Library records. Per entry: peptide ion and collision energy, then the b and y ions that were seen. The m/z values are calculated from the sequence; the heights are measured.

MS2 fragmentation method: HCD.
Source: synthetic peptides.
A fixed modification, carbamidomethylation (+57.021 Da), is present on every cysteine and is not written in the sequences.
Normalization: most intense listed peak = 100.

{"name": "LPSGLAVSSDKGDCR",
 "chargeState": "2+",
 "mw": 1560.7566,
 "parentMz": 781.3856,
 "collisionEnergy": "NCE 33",
 "productMz": [175.119, 211.144, 298.176, 335.150, 355.198, 462.696, 468.282, 507.198, 512.230, 539.319, 547.748, 604.290, 632.801, 635.293, 638.387, 676.317, 724.844, 750.320, 837.352, 924.384, 927.478, 1023.452, 1055.573, 1094.490, 1207.574, 1227.622, 1264.595, 1351.627, 1448.680],
 "abundance": [7, 12, 5, 100, 38, 3, 12, 11, 3, 15, 6, 3, 17, 45, 12, 17, 84, 8, 21, 82, 6, 56, 2, 68, 10, 21, 13, 39, 5],
 "label": ["y1", "b2", "b3", "y2", "b4", "y8^2+", "b5", "y4", "y9^2+", "b6", "y10^2+", "y11^2+", "y12^2+", "y5", "b7", "y13^2+", "y14^2+", "y6", "y7", "y8", "b10", "y9", "b11", "y10", "y11", "b13", "y12", "y13", "y14"]}

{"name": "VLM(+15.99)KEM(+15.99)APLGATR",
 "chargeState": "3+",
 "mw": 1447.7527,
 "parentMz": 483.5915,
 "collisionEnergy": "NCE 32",
 "productMz": [175.119, 213.160, 276.167, 307.685, 347.204, 360.195, 382.688, 404.225, 418.206, 466.733, 517.309, 545.290, 587.304, 614.362, 617.333, 618.807, 675.349, 685.399, 764.368, 832.435, 835.405, 961.477, 1089.572],
 "abundance": [9, 20, 5, 35, 6, 4, 4, 92, 4, 2, 45, 28, 21, 100, 3, 46, 26, 20, 3, 11, 10, 15, 5],
 "label": ["y1", "b2", "y2", "y6^2+", "y3", "b3", "b6^2+", "y4", "b7^2+", "b8^2+", "y5", "y10^2+", "b11^2+", "y6", "b5", "y11^2+", "y12^2+", "y7", "b6", "y8", "b7", "y9", "y10"]}

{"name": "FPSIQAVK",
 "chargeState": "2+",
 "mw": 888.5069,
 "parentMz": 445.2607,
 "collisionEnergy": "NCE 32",
 "productMz": [147.113, 245.128, 246.181, 317.218, 371.727, 445.277, 558.361, 573.303, 644.340, 645.393, 742.446],
 "abundance": [17, 8, 7, 10, 100, 15, 17, 2, 2, 80, 42],
 "label": ["y1", "b2", "y2", "y3", "y7^2+", "y4", "y5", "b5", "b6", "y6", "y7"]}

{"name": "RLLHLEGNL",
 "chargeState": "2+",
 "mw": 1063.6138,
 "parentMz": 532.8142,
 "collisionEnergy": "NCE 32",
 "productMz": [132.102, 246.145, 260.671, 270.192, 303.166, 317.213, 381.735, 383.277, 410.245, 432.209, 467.267, 520.335, 633.419, 682.352, 762.462, 819.484, 933.526],
 "abundance": [4, 9, 28, 5, 5, 26, 70, 25, 48, 4, 63, 100, 40, 7, 27, 19, 15],
 "label": ["y1", "y2", "b4^2+", "b2", "y3", "b5^2+", "b6^2+", "b3", "b7^2+", "y4", "b8^2+", "b4", "b5", "y6", "b6", "b7", "b8"]}

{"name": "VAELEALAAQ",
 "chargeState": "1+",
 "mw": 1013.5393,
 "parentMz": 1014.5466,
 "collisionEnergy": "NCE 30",
 "productMz": [147.076, 171.113, 218.114, 289.151, 300.155, 402.235, 413.239, 542.282, 613.319, 726.403, 797.440],
 "abundance": [16, 13, 23, 8, 45, 7, 25, 25, 100, 27, 24],
 "label": ["y1", "b2", "y2", "y3", "b3", "y4", "b4", "b5", "b6", "b7", "b8"]}

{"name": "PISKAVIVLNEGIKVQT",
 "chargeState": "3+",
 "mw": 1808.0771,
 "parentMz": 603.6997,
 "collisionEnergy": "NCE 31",
 "productMz": [120.066, 211.144, 248.124, 298.176, 298.692, 347.193, 355.234, 404.768, 426.271, 444.743, 461.310, 475.287, 497.308, 518.332, 582.853, 588.372, 596.377, 611.364, 645.393, 709.461, 731.953, 774.436, 781.487, 808.529, 845.517, 888.479, 921.613, 1001.563, 1035.656, 1100.631],
 "abundance": [63, 33, 13, 8, 6, 7, 34, 50, 17, 4, 19, 54, 20, 11, 10, 14, 46, 12, 86, 83, 4, 33, 10, 100, 6, 63, 24, 15, 6, 4],
 "label": ["y1", "b2", "y2", "b3", "b6^2+", "y3", "b7^2+", "b8^2+", "b4", "y8^2+", "b9^2+", "y4", "b5", "b10^2+", "b11^2+", "y5", "b6", "b12^2+", "y6", "b7", "b14^2+", "y7", "b15^2+", "b8", "b16^2+", "y8", "b9", "y9", "b10", "y10"]}